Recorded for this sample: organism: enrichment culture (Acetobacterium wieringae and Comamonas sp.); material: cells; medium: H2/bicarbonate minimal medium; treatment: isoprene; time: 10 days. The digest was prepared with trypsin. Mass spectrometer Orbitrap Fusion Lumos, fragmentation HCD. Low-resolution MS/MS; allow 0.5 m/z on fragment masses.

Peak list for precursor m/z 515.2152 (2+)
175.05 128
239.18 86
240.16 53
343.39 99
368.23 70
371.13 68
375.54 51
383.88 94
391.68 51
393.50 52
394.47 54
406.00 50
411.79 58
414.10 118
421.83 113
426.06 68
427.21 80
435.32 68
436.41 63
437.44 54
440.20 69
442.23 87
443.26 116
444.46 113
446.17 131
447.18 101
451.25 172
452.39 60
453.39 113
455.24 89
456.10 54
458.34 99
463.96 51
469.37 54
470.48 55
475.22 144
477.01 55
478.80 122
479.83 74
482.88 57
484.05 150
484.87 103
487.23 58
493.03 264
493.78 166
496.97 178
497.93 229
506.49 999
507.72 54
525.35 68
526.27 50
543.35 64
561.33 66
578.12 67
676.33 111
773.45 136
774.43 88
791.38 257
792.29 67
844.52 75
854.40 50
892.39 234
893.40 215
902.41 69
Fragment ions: 175.05 is y1+ +R, 446.17 is y4+ +GVD, 561.33 is y5+ +D, 676.33 is y6+ +D, 791.38 is y7+ +D, 892.39 is y8+ +T, 239.18 is b2+ +HT, 543.35 is y5-H2O+, 451.25 is b4-H2O+, 506.49 is p-H2O++, 452.39 is b4-H2O+ iso1, 792.29 is y7+ iso1
Suggested sequence: HTDDDGVDR
Confidence: 99%
Modified residues: none
Molecular formula: C39H60N14O19
Calculated mass: 1028.4159 Da
Error: -0.1 ppm
Bond coverage: 6 of 8
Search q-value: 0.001
Order not fixed by the main ion series: G6-D8